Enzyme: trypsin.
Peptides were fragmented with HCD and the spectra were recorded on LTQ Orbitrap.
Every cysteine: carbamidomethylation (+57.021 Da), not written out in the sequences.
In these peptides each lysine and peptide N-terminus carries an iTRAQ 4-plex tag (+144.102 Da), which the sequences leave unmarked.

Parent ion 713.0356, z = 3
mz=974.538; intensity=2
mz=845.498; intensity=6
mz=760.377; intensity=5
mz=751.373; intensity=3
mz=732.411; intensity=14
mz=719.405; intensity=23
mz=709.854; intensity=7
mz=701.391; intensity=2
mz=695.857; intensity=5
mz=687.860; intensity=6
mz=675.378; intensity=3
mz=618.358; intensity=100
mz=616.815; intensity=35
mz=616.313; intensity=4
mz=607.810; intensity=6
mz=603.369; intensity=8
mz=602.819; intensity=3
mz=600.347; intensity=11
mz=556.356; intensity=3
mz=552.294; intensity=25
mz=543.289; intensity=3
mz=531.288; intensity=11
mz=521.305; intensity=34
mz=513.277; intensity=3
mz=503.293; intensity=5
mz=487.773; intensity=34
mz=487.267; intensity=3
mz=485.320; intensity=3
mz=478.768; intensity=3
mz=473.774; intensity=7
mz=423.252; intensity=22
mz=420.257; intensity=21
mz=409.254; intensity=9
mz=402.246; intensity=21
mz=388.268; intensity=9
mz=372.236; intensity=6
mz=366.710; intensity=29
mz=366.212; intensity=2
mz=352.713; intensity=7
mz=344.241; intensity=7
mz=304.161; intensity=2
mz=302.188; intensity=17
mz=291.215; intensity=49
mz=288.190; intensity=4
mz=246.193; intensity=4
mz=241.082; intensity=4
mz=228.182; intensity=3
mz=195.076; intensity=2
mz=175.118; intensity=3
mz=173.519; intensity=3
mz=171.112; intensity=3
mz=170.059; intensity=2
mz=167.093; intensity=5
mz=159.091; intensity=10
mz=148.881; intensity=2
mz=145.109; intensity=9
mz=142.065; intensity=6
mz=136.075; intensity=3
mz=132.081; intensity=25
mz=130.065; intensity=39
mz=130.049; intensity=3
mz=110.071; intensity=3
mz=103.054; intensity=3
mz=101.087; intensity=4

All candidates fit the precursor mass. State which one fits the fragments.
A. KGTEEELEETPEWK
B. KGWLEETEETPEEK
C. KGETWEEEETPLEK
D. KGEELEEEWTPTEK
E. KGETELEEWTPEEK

D, sequence KGEELEEEWTPTEK.

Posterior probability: 99%
Fragment assignments: 291.215 y1 +K; 420.257 y2 +E; 521.305 y3 +T; 618.358 y4 +P; 719.405 y5 +T; 603.369 b3 +KGE; 302.188 b3^2; 732.411 b4 +E; 366.710 b4^2; 845.498 b5 +L; 423.252 b5^2; 974.538 b6 +E; 487.773 b6^2; 552.294 b7^2 +E; 616.815 b8^2 +E; 709.854 b9^2 +W; 760.377 b10^2 +T; 402.246 y2-H2O; 503.293 y3-H2O; 600.347 y4-H2O; 701.391 y5-H2O; 478.768 b6-H2O^2; 543.289 b7-H2O^2; 607.810 b8-H2O^2; 751.373 b10-H2O^2; 159.091 immonium W; 145.109 intact tag